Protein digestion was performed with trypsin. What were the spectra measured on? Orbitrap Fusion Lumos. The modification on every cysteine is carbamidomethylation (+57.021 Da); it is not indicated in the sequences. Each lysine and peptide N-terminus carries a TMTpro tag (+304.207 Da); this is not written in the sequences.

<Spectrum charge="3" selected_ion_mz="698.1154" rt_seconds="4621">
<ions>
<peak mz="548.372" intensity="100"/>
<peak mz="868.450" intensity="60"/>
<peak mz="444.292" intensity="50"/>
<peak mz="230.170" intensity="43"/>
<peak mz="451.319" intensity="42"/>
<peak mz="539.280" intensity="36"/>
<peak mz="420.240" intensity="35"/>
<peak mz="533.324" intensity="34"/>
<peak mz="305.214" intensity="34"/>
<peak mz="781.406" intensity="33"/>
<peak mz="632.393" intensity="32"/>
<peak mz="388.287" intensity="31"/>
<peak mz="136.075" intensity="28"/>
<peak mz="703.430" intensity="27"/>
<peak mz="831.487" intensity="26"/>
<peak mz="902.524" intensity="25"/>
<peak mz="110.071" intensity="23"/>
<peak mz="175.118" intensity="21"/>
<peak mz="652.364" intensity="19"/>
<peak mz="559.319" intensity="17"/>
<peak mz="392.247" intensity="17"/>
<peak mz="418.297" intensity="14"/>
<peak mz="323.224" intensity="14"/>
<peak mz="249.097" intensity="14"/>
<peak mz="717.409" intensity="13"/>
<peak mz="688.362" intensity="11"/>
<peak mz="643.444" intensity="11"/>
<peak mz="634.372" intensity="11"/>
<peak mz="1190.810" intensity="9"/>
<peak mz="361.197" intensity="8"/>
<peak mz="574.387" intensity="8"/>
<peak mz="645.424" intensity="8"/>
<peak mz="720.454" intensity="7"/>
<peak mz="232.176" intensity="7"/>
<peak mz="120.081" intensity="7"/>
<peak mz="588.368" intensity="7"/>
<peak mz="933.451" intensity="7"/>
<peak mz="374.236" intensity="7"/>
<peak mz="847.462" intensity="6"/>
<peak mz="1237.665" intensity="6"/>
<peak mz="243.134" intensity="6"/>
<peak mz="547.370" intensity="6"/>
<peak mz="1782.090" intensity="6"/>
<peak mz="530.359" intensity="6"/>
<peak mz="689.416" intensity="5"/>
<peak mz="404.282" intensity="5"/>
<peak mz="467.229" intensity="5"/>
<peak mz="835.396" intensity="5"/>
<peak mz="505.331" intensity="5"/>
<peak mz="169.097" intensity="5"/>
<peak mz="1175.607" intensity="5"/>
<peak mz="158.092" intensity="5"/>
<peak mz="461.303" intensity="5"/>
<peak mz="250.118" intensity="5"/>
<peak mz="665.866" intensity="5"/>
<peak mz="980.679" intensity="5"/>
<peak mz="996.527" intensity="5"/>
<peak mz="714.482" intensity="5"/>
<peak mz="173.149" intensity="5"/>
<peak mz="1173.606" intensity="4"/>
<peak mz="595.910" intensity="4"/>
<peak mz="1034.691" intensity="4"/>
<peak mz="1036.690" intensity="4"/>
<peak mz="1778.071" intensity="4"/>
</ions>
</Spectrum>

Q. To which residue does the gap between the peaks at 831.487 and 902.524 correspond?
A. Peak-to-peak difference 71.037; matches alanine (A), residue mass 71.037.

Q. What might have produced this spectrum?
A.
#1 DLVAQAPLKPK (confidence 99%)

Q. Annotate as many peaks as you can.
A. y1 at 451.319 | y2 at 548.372 | y3 at 980.679 | y5 at 1190.810 | y5^2 at 595.910 | b1 at 420.240 | b2 at 533.324 | b3 at 632.393 | b4 at 703.430 | b5 at 831.487 | b6 at 902.524 | y2-H2O at 530.359 | a1 at 392.247 | a2 at 505.331 | internal PLK at 643.444 | internal APLK at 714.482 | tag ion at 305.214

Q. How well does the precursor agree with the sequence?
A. The error is +0.3 ppm relative to the theoretical m/z of 698.1152.